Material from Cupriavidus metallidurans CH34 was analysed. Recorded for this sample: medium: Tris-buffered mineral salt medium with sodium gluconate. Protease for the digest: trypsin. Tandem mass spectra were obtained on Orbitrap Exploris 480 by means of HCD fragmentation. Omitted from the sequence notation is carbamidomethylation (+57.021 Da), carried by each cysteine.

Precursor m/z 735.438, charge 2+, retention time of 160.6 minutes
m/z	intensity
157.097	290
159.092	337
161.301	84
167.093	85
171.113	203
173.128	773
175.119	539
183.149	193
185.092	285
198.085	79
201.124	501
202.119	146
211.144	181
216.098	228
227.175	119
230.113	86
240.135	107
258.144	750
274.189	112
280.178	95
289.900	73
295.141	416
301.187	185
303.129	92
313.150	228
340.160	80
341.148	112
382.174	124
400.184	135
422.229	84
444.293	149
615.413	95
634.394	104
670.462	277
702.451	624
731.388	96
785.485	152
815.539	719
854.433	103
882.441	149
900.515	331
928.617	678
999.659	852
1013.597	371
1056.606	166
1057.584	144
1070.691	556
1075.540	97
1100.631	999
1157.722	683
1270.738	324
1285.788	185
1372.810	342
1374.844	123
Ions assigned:
- 175.12: y1+ +R
- 615.41: y5+
- 702.45: y6+ +S
- 815.54: y7+ +L
- 928.62: y8+ +L
- 999.66: y9+ +A
- 1070.69: y10+ +A
- 1157.72: y11+ +S
- 1285.79: y12+ +Q
- 1372.81: y13+ +S
- 185.09: b2+ +PS
- 313.15: b3+ +Q
- 400.18: b4+ +S
- 634.39: y12-H2O++
- 295.14: b3-H2O+
- 382.17: b4-H2O+
- 157.10: a2+
- 173.13: internal-LS-CO
- 198.09: internal-SQ-H2O
- 201.12: internal-LS
- 216.10: internal-SQ
- 227.18: internal-LL
- 230.11: internal-SAA
- 303.13: internal-SQS
Hits: {"PSQSAALLSTLLLR": "high, 99%"}
PTMs: none
Monoisotopic mass: 1468.8613 Da
Matched intensity: 58%
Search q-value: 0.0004
Taxon: Cupriavidus metallidurans
Observed mass: 1468.861 Da
Stretches of unproven order: T10-L13